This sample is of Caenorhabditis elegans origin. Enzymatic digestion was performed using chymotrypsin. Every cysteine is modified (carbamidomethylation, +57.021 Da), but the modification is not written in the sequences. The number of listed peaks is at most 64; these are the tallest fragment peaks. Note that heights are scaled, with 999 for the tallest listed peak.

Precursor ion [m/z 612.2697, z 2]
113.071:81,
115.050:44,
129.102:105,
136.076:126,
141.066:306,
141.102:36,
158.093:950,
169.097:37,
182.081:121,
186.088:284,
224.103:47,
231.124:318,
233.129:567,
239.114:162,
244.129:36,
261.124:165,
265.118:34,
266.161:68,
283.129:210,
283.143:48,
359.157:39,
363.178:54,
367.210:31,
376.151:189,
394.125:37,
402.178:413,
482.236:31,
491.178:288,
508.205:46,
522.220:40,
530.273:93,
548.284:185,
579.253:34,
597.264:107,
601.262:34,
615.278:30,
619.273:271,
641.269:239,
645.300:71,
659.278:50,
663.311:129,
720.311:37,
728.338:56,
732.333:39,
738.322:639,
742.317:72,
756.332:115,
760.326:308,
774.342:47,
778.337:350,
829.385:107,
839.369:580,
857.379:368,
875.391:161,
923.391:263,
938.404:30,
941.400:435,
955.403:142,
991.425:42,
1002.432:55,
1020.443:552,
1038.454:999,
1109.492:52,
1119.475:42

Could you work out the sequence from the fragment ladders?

With m/z 612.2697 and charge 2+, the precursor has a neutral mass of 1222.525 Da.

y ladder as read from the C-terminus, with water plus a proton (19.018) as the base:
y1 182.081: +163.063 = Y
y2 283.129: +101.048 = T
y4 548.284: +265.155 = a gap, perhaps H + K
y5 663.311: +115.027 = D
y6 778.337: +115.026 = D
y8 1038.454: +260.117 = a gap, perhaps L/I + M(+15.99), or P + Y
y9 1109.492: +71.038 = A
Last y ion to whole peptide (MH+): 114.04 = N

b ions read from the N-terminal end; the starting point is a proton (1.007):
b2 186.088: +185.081 = a gap, perhaps A + N, or G + Q
b3 283.143: +97.055 = P

Given the precursor mass, the b ion at 283.143 and the y ion at 778.337 break bonds that are 163.06 apart: Y

Together the steps give NAPYDD[265.155]TY, with each open stretch written as its mass.

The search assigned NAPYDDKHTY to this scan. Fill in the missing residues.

KH weighs 265.154, for the gap of 265.155.
Calculated mass 1222.525 Da; observed 1222.525 Da.

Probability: 99%
Assigned peaks: {"Y immonium": 136.076, "AP-CO internal": 141.102, "a2": 158.093, "AP internal": 169.097, "y1": 182.081, "b2": 186.088, "PY-CO internal": 233.129, "HT internal": 239.114, "DK internal": 244.129, "PY internal": 261.124, "y2-H2O": 265.118, "KH internal": 266.161, "y2": 283.129, "b3": 283.143, "DDK internal": 359.157, "KHT internal": 367.210, "PYD internal": 376.151, "YDD internal": 394.125, "y3-H2O": 402.178, "DKHT internal": 482.236, "PYDD internal": 491.178, "YDDK internal": 522.220, "y4-H2O": 530.273, "y4": 548.284, "PYDDK internal": 619.273, "y5-H2O": 645.300, "y5": 663.311, "PYDDKH internal": 756.332, "y6-H2O": 760.326, "y6": 778.337, "y8-H2O": 1020.443, "y8": 1038.454, "y9": 1109.492}